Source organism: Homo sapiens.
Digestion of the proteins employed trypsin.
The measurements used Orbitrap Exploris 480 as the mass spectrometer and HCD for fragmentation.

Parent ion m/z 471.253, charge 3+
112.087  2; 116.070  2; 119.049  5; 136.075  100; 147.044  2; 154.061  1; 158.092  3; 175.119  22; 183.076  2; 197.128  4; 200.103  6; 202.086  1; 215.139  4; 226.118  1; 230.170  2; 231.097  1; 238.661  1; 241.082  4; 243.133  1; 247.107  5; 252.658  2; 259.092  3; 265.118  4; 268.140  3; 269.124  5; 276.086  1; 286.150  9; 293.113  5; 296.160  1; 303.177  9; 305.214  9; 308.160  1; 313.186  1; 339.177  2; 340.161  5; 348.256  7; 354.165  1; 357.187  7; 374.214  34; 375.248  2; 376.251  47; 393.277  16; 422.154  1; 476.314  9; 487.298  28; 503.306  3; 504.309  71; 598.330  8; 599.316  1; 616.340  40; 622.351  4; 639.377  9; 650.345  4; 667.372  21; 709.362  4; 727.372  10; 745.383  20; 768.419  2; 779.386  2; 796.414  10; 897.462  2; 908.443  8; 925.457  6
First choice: [+304.2071]-AQYEEIAQR, probability 0.99
PTMs: a TMTpro tag on the N-terminus
Theoretical neutral mass: 1410.7428 Da
Cleavages seen: 8 of 8
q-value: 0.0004
Order not shown by the fragments: none
Marked peaks:
imm R-NH3: 112.087
imm Y: 136.075
y1-NH3+: 158.092
y1+: 175.119
int. AQ: 200.103
int. EI-CO: 215.139
int. EE-CO: 231.097
int. EE-H2O: 241.082
int. EI: 243.133
int. EE: 259.092
int. YE-CO: 265.118
y2-NH3+: 286.150
int. YE: 293.113
y2+: 303.177
tag ion: 305.214
int. IAQ: 313.186
a1+: 348.256
y3-NH3+: 357.187
y3+: 374.214
b1+: 376.251
int. YEE: 422.154
a2+: 476.314
y4+: 487.298
b2+: 504.309
y5-H2O+: 598.330
y5-NH3+: 599.316
y5+: 616.340
a3+: 639.377
b3-NH3+: 650.345
b3+: 667.372
y6-H2O+: 727.372
y6+: 745.383
a4+: 768.419
b4-NH3+: 779.386
b4+: 796.414
a5+: 897.462
y7+: 908.443
b5+: 925.457